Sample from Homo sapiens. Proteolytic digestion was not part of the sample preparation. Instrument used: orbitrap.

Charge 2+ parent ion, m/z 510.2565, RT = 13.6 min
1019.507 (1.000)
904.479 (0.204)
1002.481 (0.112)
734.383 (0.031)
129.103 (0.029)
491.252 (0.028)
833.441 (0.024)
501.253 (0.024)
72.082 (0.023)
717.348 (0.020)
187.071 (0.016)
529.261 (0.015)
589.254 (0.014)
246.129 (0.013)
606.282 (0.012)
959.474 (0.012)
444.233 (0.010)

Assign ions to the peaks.
491.252 y4+; 246.129 y4++; 606.282 y5+ +D; 833.441 y7+ +VK; 904.479 y8+ +A; 187.071 b2+ +DA; 529.261 b5+ +VKD; 589.254 y5-NH3+; 717.348 y6-NH3+; 444.233 y8-NH3++; 501.253 precursor-H2O++; 1019.507 precursor+; 72.082 imm(V)

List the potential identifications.
DAVKDCRGR
Reliability: almost certain, 99%

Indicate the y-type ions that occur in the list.
y4, y5, y7 and y8.

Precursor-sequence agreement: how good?
Taking 510.2562 as the calculated m/z, the error equals +0.6 ppm.